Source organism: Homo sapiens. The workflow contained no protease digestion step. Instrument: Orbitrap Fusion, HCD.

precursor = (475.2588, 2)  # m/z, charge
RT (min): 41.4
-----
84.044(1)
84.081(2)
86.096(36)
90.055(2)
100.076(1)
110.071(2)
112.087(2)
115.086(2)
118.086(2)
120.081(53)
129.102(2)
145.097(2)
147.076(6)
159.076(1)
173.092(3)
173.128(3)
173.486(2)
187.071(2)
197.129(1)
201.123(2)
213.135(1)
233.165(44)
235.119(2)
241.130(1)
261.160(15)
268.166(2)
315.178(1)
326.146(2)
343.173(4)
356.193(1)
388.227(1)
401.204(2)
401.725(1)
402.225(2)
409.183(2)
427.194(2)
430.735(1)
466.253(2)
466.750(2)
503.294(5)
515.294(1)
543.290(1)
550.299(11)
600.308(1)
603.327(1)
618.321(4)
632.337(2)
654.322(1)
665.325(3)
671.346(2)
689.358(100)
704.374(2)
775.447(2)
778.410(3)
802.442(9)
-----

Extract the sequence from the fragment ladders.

Neutral mass 948.503 Da (precursor m/z 475.2588, 2+).

Reading the y ions from the C-terminus, with water plus a proton (19.018) as the start:
y1 90.055: +71.037 = A
y2 147.076: +57.021 = G
y 503.294: +356.218 = a gap of unknown composition
y 632.337: +129.043 = E
y 689.358: +57.021 = G
y 802.442: +113.084 = L/I
Subtracting the last y ion from MH+: 147.07 = F

b series | from N-terminus | start H+ (1.007):
b2 261.160: +260.153 = perhaps F + L/I (order unknown)
b 603.327: +342.167 = perhaps R + W (order unknown)
b 704.374: +101.047 = T
From: last b ion; to: whole peptide (MH+ - H2O); difference: 227.13 = perhaps A + R, or L/I + N, or Q + V (order unknown)

The complement of y 503.294 lies 156.10 from b 603.327: R
The complement of y 147.076 lies 99.07 from b 704.374: V

For the matched peptide, FIGERTVGA, the calculated mass is 948.503 Da. Telling L from I takes more than these masses.

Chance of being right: 99%
Peaks accounted for: 84.044 immonium E-H2O, 86.096 immonium L/I, 90.055 y1, 112.087 immonium R-NH3, 120.081 immonium F, 147.076 y2, 159.076 GE-CO internal, 173.128 TV-CO internal, 187.071 GE internal, 201.123 TV internal, 233.165 a2, 261.160 b2, 343.173 GER internal, 401.725 y8²⁺, 402.225 b7²⁺, 430.735 b8²⁺, 466.253 p-H2O²⁺, 466.750 p-NH3²⁺, 503.294 y5, 603.327 b5, 632.337 y6, 671.346 y7-H2O, 689.358 y7, 704.374 b6, 802.442 y8
Probable second peptide in the scan: ATLDPPHTV, charge 2, m/z 475.75; its peaks: 118.086 y1, 173.092 b2, 356.193 y3, 401.204 b4, 550.299 y5, 665.325 y6, 778.410 y7